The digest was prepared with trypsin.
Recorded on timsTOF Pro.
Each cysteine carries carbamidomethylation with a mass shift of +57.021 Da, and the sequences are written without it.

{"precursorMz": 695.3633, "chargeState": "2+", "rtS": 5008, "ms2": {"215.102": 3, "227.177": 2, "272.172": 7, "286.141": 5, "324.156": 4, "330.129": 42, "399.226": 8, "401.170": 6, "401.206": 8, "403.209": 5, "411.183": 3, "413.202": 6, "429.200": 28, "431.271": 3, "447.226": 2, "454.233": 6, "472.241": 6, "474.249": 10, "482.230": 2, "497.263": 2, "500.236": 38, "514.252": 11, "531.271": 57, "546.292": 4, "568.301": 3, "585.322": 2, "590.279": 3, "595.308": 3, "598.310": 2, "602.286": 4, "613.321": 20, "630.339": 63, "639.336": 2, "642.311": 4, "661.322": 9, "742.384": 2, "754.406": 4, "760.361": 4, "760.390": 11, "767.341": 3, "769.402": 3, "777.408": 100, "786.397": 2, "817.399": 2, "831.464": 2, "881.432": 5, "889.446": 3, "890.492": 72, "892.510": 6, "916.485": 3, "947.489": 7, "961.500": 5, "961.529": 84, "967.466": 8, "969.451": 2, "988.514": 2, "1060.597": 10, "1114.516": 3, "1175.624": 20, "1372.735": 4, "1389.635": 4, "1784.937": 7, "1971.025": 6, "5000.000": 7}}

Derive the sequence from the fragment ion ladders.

For the precursor at m/z 695.3633 in charge state 2+, the neutral mass is 1388.712 Da.

y series read C-terminus first; origin at water plus a proton (19.018):
y2 272.172: +253.154 = a gap that could be P + R
y3 403.209: +131.037 = M
y4 474.249: +71.040 = A
y5 531.271: +57.022 = G
y6 630.339: +99.068 = V
y7 777.408: +147.069 = F
y8 890.492: +113.084 = L/I
y9 961.529: +71.037 = A
y10 1060.597: +99.068 = V
y11 1175.624: +115.027 = D
From the last y ion up to MH+: 214.10 = a gap that could be D + V

Reading the b ions from the N-terminus, with a proton (1.007) as the start:
b2 215.102: +214.095 = a gap that could be D + V
b3 330.129: +115.027 = D
b4 429.200: +99.071 = V
b5 500.236: +71.036 = A
b6 613.321: +113.085 = L/I
b7 760.390: +147.069 = F
b? 916.485: +156.095 = a gap that could be R, or G + V

Putting the steps together: [214.095 Da]DVALFVGAM[253.154 Da]. This is not a full sequence. Leu and Ile weigh the same, so both are written L.

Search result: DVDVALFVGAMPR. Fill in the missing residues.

The gap of 214.095 is DV, calculated 214.095.
The gap of 253.154 is PR, calculated 253.154.
Whole peptide: calculated 1388.712 Da, measured 1388.712.

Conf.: 0.99
Peak annotations: 272.172 -> y2, 403.209 -> y3, 474.249 -> y4, 531.271 -> y5, 630.339 -> y6, 777.408 -> y7, 890.492 -> y8, 961.529 -> y9, 1060.597 -> y10, 1175.624 -> y11, 215.102 -> b2, 330.129 -> b3, 429.200 -> b4, 500.236 -> b5, 613.321 -> b6, 760.390 -> b7, 916.485 -> b9, 411.183 -> b4-H2O, 482.230 -> b5-H2O, 595.308 -> b6-H2O, 742.384 -> b7-H2O, 401.206 -> a4, 472.241 -> a5, 585.322 -> a6, 286.141 -> DVA internal, 399.226 -> DVAL internal